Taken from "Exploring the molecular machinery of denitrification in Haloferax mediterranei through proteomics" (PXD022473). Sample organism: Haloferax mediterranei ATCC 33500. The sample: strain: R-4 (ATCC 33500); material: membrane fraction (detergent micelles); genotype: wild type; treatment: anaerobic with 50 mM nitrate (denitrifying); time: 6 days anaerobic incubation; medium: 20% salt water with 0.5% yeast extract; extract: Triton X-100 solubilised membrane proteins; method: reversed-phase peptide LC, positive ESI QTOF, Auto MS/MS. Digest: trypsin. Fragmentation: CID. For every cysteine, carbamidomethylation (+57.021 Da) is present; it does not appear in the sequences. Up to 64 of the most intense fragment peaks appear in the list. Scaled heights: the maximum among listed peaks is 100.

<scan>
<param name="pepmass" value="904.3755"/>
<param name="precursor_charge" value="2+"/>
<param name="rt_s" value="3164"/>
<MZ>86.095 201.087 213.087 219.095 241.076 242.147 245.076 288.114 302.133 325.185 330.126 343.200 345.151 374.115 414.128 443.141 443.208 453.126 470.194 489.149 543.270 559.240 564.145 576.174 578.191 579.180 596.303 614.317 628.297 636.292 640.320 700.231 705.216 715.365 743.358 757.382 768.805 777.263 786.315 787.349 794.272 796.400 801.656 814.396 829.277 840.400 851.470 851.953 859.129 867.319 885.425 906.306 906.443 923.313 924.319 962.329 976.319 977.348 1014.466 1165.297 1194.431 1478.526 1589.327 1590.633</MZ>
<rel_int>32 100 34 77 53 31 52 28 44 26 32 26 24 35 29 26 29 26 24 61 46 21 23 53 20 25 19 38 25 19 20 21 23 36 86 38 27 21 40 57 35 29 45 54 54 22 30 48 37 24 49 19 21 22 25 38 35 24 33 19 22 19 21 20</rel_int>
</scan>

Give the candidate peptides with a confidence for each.
GALTEAAEAAESEDDEEA (very strong, 99%)

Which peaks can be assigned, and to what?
[(86.10, "Imm-L/I"), (201.09, "y2-H2O"), (219.10, "y2"), (242.15, "b3"), (302.13, "TEA internal"), (325.19, "b4-H2O"), (330.13, "y3-H2O"), (343.20, "b4"), (489.15, "EDDE internal"), (543.27, "b6"), (578.19, "y5"), (596.30, "b7-H2O"), (614.32, "b7"), (715.37, "a8"), (743.36, "b8"), (794.27, "y7"), (814.40, "b9"), (885.43, "b10"), (923.31, "y8"), (924.32, "y8 M+1"), (976.32, "y9-H2O"), (1014.47, "b11"), (1194.43, "y11")]

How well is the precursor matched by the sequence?
The calculated value is m/z 904.3712, and the resulting error is +4.7 ppm.

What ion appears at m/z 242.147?
m/z 242.147 is due to b3, that is, the first 3 residues (GAL), charge 1+.